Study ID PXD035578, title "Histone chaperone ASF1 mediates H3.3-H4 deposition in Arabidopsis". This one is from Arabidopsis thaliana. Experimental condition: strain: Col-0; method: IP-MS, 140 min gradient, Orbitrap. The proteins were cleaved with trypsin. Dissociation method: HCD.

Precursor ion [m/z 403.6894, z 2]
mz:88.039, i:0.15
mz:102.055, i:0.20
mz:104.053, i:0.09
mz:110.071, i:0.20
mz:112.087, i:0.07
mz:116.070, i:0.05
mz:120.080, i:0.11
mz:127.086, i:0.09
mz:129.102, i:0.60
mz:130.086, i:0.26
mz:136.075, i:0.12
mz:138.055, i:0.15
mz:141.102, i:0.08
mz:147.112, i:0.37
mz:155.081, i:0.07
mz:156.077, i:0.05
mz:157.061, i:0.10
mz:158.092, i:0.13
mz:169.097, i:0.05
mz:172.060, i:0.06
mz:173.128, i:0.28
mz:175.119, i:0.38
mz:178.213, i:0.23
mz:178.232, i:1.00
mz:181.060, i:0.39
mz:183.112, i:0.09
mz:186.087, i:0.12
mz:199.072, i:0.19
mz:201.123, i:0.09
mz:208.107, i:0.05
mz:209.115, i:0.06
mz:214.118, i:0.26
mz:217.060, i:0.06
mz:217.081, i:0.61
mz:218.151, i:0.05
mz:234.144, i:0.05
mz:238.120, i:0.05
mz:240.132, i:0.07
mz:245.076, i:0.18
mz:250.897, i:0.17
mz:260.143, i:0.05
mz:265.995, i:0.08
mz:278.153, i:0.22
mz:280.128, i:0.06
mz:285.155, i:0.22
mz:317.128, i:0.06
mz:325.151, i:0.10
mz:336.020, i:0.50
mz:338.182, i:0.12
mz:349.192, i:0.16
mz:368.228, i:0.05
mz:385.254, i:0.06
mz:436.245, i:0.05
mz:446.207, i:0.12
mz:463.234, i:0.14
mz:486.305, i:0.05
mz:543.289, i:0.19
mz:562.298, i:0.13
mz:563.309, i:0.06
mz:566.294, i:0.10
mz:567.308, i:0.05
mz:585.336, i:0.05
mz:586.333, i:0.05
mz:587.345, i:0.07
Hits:
- DEVNAMK (0.98)
Mods: none | Share of listed intensity explained: 35%
Ion assignments: 88.039 is a1 | 102.055 is immonium E | 104.053 is immonium M | 129.102 is y1-18 | 130.086 is y1-17 | 147.112 is y1 | 217.081 is a2 | 245.076 is b2 | 260.143 is y2-18 | 278.153 is y2 | 285.155 is VNA internal | 317.128 is NAM internal | 349.192 is y3 | 446.207 is y4-17 | 463.234 is y4 | 562.298 is y5